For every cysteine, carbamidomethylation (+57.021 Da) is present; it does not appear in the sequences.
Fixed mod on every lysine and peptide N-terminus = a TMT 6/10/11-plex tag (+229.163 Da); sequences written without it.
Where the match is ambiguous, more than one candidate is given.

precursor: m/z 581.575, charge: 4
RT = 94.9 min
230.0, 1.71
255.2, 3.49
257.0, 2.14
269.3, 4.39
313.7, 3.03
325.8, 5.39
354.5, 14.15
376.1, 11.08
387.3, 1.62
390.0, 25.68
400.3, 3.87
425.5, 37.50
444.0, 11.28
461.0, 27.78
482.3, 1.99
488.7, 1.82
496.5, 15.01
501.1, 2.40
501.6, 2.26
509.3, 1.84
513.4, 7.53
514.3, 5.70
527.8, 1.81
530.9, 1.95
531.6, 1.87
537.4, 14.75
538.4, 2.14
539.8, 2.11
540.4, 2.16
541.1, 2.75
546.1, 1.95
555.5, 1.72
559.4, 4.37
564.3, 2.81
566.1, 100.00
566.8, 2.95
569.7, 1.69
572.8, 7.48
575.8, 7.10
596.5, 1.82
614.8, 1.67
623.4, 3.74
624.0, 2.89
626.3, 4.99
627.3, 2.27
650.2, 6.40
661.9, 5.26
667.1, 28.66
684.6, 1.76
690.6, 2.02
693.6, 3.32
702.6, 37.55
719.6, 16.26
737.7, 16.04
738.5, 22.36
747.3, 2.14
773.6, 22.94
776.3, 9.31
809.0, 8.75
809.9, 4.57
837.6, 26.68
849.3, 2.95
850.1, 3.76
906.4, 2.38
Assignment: GLHLGAAAASEDDLFLHK
Confidence in the match: 99%
Formula: C99[13C]8H169N25[15N]2O30 | Calculated monoisotopic mass: 2322.2738 Da | Backbone bonds with an ion: 14 of 17 | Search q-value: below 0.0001 | Protein match: Class E basic helix-loop-helix protein 22 (Bhlhe22, Q8C6A8) | Residues: 4-21 | Taxon: Mus musculus | Measured neutral mass: 2322.271 Da | Order not shown by the fragments: G1-L2, S10-D12
Interpreted peaks:
354.5,b5 2+
376.1,y1
390.0,b6 2+
400.3,b2
425.5,b7 2+
444.0,y5 2+
461.0,b8 2+
496.5,b9 2+
513.4,y2
537.4,b3
538.4,b3 M+1
626.3,y3
627.3,y3 M+1
661.9,b12 2+
667.1,y9 2+
702.6,y10 2+
719.6,b13 2+
737.7,y11 2+
773.6,y4 or y12 2+
776.3,b14 2+
809.0,y13 2+
837.6,y14 2+

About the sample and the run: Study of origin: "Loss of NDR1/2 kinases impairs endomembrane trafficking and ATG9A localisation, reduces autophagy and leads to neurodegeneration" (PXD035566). Sampled organism(s): Mus musculus. Recorded for this sample: strain: C57BL/6J background; material: hippocampus; time: postnatal day 20; extract: total proteome (phospho-enrichment flow-through), high-pH reversed-phase fraction; tmt mix: 5 control and 5 Ndr1/2 double knockout hippocampi; fraction: high-pH fraction 4. Digestion: trypsin. Acquisition: CID on Orbitrap Eclipse. Fragment tolerance: 0.5 m/z.